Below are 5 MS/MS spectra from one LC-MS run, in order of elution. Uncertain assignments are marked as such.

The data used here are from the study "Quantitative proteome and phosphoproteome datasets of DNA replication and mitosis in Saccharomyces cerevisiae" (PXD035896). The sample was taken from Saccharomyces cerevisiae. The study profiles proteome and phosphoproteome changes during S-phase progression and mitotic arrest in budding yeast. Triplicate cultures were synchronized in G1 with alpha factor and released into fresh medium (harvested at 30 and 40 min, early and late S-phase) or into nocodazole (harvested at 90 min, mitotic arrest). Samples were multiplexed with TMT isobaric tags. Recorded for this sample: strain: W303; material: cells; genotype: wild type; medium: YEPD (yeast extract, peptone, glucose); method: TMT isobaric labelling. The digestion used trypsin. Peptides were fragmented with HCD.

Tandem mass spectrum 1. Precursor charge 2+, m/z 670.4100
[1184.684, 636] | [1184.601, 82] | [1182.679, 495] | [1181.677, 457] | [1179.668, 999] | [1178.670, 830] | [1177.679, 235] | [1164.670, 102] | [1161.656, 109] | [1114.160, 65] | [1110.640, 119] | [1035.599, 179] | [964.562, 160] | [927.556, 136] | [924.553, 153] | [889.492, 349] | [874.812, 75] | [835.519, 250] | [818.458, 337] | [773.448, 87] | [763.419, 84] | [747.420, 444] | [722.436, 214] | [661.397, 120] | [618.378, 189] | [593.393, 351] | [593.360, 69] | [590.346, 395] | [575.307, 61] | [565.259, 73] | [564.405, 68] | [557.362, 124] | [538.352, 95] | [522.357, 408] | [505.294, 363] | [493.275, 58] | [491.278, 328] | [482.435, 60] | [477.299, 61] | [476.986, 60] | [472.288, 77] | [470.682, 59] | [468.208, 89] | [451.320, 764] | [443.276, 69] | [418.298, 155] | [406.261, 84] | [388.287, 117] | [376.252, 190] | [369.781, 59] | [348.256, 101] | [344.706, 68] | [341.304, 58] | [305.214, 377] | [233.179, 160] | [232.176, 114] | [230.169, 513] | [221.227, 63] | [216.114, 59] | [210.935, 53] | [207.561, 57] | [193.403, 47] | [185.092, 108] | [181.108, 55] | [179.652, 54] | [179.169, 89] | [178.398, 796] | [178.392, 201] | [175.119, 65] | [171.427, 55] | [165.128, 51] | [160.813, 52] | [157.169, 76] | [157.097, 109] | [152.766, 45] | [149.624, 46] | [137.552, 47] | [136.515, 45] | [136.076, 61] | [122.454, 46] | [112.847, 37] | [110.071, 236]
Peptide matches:
1) (tmtpro)-AELEAAK(tmtpro) 0.90
Modified residues: a TMTpro tag on the N-terminus and a TMTpro tag on K7; Monoisotopic mass: 1338.8004 Da; Measured neutral mass: 1338.805 Da
Peak labels: 305.214: whole tag; 348.256: a1; 376.252: b1; 451.320: y1; 477.299: a2; 505.294: b2; 522.357: y2; 593.393: y3; 618.378: b3; 661.397: p-18(2+); 722.436: y4; 747.420: b4; 818.458: b5; 835.519: y5; 889.492: b6; 964.562: y6

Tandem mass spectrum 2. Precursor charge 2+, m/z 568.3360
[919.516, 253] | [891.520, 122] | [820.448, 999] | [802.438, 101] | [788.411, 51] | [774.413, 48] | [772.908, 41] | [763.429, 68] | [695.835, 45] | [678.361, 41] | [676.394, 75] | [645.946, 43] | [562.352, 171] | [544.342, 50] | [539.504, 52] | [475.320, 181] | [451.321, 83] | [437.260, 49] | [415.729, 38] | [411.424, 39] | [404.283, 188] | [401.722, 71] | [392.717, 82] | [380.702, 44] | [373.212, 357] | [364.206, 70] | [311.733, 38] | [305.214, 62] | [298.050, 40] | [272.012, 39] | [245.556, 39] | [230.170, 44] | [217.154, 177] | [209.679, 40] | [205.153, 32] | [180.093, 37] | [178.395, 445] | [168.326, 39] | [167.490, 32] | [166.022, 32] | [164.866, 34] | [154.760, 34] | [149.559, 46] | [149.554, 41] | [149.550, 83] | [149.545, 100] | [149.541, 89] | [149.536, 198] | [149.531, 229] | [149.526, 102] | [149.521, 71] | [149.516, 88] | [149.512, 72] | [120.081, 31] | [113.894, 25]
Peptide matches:
1) (tmtpro)-VASNSGVVV 0.95
Modified residues: a TMTpro tag on the N-terminus; Monoisotopic mass: 1134.6569 Da; Measured neutral mass: 1134.657 Da
Peak labels: 217.154: y2; 305.214: whole tag; 404.283: b1; 475.320: b2; 544.342: b3-18; 562.352: b3; 676.394: b4; 763.429: b5; 802.438: b6-18; 820.448: b6; 891.520: a7; 919.516: b7

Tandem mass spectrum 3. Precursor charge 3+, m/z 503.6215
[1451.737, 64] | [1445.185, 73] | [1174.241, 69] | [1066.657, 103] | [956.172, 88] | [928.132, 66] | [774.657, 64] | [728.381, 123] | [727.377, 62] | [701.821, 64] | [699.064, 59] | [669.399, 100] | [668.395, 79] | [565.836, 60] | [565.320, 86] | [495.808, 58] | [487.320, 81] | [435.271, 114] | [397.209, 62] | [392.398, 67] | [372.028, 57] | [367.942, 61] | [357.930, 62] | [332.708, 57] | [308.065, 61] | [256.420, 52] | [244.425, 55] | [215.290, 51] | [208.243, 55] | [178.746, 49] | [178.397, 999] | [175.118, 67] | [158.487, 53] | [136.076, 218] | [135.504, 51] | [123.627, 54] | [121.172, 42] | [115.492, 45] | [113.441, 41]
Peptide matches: unassigned
Measured neutral mass: 1507.843 Da

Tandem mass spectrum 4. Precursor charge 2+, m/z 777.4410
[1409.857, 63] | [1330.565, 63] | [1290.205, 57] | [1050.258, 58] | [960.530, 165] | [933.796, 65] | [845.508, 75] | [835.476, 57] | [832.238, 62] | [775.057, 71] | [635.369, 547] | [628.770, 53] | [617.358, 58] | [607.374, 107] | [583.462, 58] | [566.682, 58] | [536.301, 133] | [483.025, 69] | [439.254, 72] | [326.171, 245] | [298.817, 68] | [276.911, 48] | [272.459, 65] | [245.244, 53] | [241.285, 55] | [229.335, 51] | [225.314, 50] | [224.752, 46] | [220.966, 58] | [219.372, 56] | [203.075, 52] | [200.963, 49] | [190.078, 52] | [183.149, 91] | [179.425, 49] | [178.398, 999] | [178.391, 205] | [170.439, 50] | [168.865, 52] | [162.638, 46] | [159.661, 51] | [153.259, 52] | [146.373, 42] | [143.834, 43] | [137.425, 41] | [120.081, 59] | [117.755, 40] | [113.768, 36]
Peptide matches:
1) (tmtpro)-GSSVPLDLTLFT 0.60
2) another sequence or form 0.40
Measured neutral mass: 1552.867 Da
Peak labels: 120.081: imm(F); 326.171: internal PLD; 439.254: internal PLDL; 536.301: b3; 607.374: a4; 617.358: b4-18; 635.369: b4; 845.508: b6; 960.530: b7

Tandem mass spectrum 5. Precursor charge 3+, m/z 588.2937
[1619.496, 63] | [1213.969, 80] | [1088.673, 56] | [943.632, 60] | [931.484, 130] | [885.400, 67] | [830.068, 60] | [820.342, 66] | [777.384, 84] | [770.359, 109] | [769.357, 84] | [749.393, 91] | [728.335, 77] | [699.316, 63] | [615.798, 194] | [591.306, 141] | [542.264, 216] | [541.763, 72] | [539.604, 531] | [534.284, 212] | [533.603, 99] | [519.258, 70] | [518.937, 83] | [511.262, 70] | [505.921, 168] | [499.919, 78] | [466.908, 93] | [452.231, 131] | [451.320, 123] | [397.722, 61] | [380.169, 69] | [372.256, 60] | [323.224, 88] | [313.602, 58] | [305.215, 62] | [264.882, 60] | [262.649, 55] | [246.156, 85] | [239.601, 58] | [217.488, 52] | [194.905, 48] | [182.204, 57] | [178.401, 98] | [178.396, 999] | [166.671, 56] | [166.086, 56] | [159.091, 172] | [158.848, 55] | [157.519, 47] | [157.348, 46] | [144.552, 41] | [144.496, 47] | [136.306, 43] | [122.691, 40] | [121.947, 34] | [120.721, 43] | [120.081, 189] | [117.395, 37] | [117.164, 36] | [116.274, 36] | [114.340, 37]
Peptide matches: none found
Measured neutral mass: 1761.859 Da